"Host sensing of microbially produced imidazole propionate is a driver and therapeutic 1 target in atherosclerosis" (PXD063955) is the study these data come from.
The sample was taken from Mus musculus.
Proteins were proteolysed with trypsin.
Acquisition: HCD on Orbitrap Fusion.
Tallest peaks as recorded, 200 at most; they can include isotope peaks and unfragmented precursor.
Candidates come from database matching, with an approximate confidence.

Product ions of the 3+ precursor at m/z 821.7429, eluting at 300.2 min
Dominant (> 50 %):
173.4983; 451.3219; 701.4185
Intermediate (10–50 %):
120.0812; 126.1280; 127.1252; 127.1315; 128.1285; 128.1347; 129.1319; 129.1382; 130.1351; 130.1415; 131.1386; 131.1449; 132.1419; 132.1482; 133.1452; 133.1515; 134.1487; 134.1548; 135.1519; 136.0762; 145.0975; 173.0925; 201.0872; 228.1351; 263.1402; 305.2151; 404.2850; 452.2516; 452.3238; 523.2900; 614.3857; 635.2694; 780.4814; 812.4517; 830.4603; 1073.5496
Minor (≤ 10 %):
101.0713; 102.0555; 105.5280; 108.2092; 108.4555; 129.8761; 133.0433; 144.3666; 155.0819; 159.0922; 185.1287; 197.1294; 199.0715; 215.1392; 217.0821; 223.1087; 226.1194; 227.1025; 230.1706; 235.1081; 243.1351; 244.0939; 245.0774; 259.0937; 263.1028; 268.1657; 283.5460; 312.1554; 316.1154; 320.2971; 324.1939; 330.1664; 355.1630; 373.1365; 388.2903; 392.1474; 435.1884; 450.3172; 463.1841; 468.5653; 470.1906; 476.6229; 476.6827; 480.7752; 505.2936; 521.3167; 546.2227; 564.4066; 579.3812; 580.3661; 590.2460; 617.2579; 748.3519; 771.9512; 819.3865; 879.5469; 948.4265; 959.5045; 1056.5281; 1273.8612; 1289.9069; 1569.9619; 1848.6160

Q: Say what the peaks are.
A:
m/z 102.0555: immonium E
m/z 120.0812: immonium F
m/z 126.1280: reporter
m/z 127.1252: reporter
m/z 127.1315: reporter
m/z 128.1285: reporter
m/z 128.1347: reporter
m/z 129.1319: reporter
m/z 129.1382: reporter
m/z 130.1351: reporter
m/z 130.1415: reporter
m/z 131.1386: reporter
m/z 131.1449: reporter
m/z 132.1419: reporter
m/z 132.1482: reporter
m/z 133.1452: reporter
m/z 133.1515: reporter
m/z 134.1487: reporter
m/z 134.1548: reporter
m/z 135.1519: reporter
m/z 136.0762: immonium Y
m/z 145.0975: a2
m/z 155.0819: b2-H2O
m/z 173.0925: b2
m/z 185.1287: int(AI)
m/z 197.1294: int(TL-H2O)
m/z 199.0715: int(DT-H2O)
m/z 201.0872: int(EA)
m/z 215.1392: int(TL)
m/z 217.0821: int(DT)
m/z 228.1351: int(LN)
m/z 235.1081: int(FD-CO)
m/z 243.1351: int(EL)
m/z 244.0939: int(NE)
m/z 245.0774: int(DE)
m/z 259.0937: int(EE)
m/z 263.1028: int(FD)
m/z 305.2151: cleaved tag
m/z 312.1554: int(LDT-H2O)
m/z 316.1154: int(DEA)
m/z 330.1664: int(LDT)
m/z 373.1365: int(NEE)
m/z 392.1474: int(FDE)
m/z 435.1884: b4
m/z 451.3219: y1
m/z 452.3238: y1+i
m/z 463.1841: int(AFDE)
m/z 546.2227: b5-H2O
m/z 614.3857: y2
m/z 617.2579: b6-H2O
m/z 635.2694: b6
m/z 701.4185: y3
m/z 748.3519: b7
m/z 812.4517: y4-H2O
m/z 819.3865: b8
m/z 830.4603: y4
m/z 948.4265: b9
m/z 959.5045: y5
m/z 1056.5281: y6-NH3
m/z 1073.5496: y6

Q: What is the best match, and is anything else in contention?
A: TAFDEAIAELDTLNEESYK[+304.2071] (firm, 99%)

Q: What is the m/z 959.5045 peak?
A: The peak at m/z 959.5045 is the ion y5, which here means the last 5 residues (EESYK), charge 1+.

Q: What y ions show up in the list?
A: y1, y2, y3, y4, y5 and y6.